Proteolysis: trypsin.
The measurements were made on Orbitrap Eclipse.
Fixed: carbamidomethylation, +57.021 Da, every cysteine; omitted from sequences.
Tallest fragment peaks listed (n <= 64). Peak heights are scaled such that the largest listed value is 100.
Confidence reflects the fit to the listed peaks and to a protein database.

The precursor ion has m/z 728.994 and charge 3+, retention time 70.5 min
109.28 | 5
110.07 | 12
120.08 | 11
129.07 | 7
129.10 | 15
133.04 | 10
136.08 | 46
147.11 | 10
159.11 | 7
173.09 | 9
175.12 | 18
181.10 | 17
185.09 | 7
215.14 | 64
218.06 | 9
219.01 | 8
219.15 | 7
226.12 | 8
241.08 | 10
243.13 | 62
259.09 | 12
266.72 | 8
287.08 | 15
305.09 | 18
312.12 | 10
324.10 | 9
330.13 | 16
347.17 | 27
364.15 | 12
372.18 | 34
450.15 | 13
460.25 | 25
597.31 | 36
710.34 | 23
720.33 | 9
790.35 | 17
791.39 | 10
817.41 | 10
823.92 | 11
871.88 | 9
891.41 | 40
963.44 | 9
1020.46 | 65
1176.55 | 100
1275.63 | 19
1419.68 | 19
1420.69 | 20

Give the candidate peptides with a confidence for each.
{"LEEAYCGSVGVEYMHIGDR": 0.99}

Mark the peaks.
110.07 immonium H, 133.04 immonium C(cam), 136.08 immonium Y, 175.12 y1, 215.14 a2, 218.06 internal-CG, 241.08 internal-EE-H2O, 243.13 b2, 259.09 internal-EE, 287.08 internal-CGS-H2O, 305.09 internal-CGS, 312.12 internal-EEA-H2O, 324.10 internal-YC, 330.13 internal-EEA, 347.17 y3, 364.15 internal-EAY, 372.18 b3, 460.25 y4, 597.31 y5, 710.34 y13^2+, 790.35 y14^2+, 891.41 y7, 1020.46 y8, 1176.55 y10, 1419.68 y13, 1420.69 y13 isotope

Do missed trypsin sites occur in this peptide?
Missed sites: 0.

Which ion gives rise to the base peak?
m/z 1176.55: y10, the last 10 residues (GVEYMHIGDR), charge 1+.